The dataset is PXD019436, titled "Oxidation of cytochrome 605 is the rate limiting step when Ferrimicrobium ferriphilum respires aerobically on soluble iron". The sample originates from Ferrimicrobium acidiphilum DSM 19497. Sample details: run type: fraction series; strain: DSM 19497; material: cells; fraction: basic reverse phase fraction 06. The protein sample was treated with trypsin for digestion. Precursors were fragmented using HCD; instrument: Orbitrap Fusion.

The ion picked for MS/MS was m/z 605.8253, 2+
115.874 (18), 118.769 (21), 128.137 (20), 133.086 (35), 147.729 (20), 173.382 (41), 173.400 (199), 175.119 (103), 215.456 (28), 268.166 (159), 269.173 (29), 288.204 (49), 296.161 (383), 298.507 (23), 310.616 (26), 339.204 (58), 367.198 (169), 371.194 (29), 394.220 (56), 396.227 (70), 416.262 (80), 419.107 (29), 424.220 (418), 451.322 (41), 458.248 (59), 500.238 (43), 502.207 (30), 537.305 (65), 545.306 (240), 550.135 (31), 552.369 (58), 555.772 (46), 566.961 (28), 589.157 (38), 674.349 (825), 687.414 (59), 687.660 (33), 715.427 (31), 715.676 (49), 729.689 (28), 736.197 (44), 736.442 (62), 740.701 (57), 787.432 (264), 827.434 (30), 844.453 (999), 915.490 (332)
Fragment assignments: 175.119 -> y1 +R, 288.204 -> y2 +I, 416.262 -> y3 +Q, 545.306 -> y4 +E, 674.349 -> y5 +E, 787.432 -> y6 +L, 394.220 -> y6++, 844.453 -> y7 +G, 915.490 -> y8 +A, 458.248 -> y8++, 296.161 -> b3 +(pyro)-QAI, 367.198 -> b4 +A, 424.220 -> b5 +G, 537.305 -> b6 +L, 827.434 -> y7-NH3, 268.166 -> a3, 339.204 -> a4, 396.227 -> a5, 371.194 -> internal-EQI, 500.238 -> internal-LEEQ
Proposed peptides:
- (pyro)-QAIAGLEEQIR 99%
Monoisotopic mass: 1209.6354 Da
Cleavages seen: 8 of 10
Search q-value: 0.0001
Neutral mass: 1209.636 Da